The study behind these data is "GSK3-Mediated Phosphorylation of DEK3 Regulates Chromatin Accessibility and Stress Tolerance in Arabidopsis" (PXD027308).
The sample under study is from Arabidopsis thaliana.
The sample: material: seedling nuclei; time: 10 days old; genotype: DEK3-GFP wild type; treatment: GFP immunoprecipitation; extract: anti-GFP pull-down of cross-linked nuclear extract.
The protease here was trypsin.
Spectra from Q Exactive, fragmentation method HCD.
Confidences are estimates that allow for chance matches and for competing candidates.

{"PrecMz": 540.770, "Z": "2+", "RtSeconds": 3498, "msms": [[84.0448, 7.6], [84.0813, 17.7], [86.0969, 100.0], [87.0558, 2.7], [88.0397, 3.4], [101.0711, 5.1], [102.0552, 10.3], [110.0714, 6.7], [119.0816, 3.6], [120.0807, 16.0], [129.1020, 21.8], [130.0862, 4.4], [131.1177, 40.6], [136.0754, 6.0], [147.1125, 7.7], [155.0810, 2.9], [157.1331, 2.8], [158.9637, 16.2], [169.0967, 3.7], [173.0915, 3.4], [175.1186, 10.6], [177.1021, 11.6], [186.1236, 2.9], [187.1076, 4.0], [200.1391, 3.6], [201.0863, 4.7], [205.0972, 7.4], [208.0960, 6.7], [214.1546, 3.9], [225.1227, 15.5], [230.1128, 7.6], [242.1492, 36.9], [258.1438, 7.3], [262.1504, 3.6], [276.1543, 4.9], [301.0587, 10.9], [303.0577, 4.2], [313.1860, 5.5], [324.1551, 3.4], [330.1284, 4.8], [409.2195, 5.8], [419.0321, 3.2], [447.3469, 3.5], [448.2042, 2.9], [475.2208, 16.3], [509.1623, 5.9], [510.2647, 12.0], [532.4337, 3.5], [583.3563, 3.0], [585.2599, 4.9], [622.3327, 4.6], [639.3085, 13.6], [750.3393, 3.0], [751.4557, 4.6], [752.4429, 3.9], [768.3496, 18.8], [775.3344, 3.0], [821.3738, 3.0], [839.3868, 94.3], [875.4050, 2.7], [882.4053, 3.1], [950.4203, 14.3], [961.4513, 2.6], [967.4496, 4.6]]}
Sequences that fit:
1. LQAEETFSR (0.99)
Molecular formula: C46H73N13O17; Explained intensity: 61%; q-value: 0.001; Observed mass: 1079.525 Da; Residues the ladder does not order: none
Ion assignments:
ion	m/z
immonium E-H2O	84.0448
immonium L/I	86.0969
immonium Q	101.0711
immonium E	102.0552
immonium F	120.0807
int AE-CO	173.0915
y1	175.1186
int AE	201.0863
a2	214.1546
b2-NH3	225.1227
b2	242.1492
y2	262.1504
b3	313.1860
int AEE	330.1284
y3	409.2195
y8-H2O^2	475.2208
y4	510.2647
y5	639.3085
y6-H2O	750.3393
y6	768.3496
y7-H2O	821.3738
y7	839.3868
y8-NH3	950.4203
y8	967.4496